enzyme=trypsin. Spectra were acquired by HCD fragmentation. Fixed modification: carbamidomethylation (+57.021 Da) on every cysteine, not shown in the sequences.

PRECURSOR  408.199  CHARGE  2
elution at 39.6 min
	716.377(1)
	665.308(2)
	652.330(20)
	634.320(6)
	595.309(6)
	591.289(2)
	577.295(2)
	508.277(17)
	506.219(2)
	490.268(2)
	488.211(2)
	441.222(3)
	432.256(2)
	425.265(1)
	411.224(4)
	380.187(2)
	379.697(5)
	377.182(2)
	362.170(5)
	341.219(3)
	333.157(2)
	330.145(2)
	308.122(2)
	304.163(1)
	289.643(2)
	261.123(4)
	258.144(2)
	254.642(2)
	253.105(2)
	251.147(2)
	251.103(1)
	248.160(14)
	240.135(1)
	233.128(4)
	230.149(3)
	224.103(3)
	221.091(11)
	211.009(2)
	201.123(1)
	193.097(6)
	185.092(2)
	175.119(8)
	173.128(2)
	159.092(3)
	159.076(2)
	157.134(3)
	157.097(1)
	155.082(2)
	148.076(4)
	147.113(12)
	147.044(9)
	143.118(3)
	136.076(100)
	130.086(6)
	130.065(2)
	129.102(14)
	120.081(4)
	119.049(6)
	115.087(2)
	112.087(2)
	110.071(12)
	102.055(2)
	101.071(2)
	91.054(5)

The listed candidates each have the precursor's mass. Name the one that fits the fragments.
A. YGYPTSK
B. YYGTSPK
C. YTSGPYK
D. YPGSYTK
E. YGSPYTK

Option E.

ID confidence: 0.99
Labelled peaks: y1-18 129.102 | y1-17 130.086 | imm. Y 136.076 | y1 147.113 | int. SP-28 157.097 | int. SP 185.092 | a2 193.097 | b2 221.091 | y2-18 230.149 | int. PY-28 233.128 | y2 248.160 | y4^2 254.642 | int. PY 261.123 | y5-17^2 289.643 | b3 308.122 | int. PYT 362.170 | y3 411.224 | y4-18 490.268 | y4 508.277 | y5-18 577.295 | y5 595.309 | y6-18 634.320 | y6 652.330